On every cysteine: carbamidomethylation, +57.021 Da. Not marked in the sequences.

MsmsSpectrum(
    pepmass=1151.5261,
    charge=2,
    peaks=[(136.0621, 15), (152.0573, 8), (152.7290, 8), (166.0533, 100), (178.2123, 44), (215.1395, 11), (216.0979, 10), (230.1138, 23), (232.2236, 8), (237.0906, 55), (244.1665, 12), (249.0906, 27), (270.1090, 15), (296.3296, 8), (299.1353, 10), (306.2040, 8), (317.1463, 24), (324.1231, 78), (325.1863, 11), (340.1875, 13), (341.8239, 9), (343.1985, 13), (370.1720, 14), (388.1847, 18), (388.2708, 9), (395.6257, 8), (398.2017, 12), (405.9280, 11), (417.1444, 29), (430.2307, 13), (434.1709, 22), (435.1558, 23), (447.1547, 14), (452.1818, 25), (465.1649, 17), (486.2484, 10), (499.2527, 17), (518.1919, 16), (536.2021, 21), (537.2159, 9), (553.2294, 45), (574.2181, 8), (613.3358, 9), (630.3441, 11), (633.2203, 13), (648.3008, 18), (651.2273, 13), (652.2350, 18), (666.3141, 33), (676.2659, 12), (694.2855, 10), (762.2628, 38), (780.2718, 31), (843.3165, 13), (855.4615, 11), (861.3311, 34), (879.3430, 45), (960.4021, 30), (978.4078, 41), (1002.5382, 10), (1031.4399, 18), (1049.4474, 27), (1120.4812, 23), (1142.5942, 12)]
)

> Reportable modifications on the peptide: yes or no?
Yes, the following: oxidation on M4 and oxidation on M22.

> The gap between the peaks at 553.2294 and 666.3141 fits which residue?
For a gap of 113.0847, the match is leucine or isoleucine (L/I), with residue mass 113.0841.

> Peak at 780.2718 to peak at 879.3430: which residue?
Between the peaks lies a gap of 99.0712, matching valine (V), for which the residue mass is 99.0684.

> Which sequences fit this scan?
1. DATM(+15.99)TDEVVAATTNSILTQSAM(+15.99) (prob. 99%)

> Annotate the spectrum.
166.0533  y1
324.1231  y3
237.0906  y2
879.3430  b8
553.2294  y5
978.4078  b9
762.2628  b7-H2O
861.3311  b8-H2O
666.3141  y6
780.2718  b7
960.4021  b9-H2O
417.1444  b4-H2O
249.0906  internal-TM(+15.99)
1049.4474  b10
452.1818  y4
317.1463  internal-TTN
1120.4812  b11
435.1558  b4
230.1138  internal-TQ
434.1709  y4-H2O
536.2021  b5
388.1847  y4-CH4SO
648.3008  y6-H2O
1031.4399  b10-H2O
465.1649  internal-TM(+15.99)TD
518.1919  b5-H2O
270.1090  b3-H2O
651.2273  b6
343.1985  internal-LTQ
430.2307  internal-LTQS
633.2203  b6-H2O
215.1395  internal-LT
325.1863  internal-LTQ-H2O
216.0979  internal-TN
299.1353  internal-TTN-H2O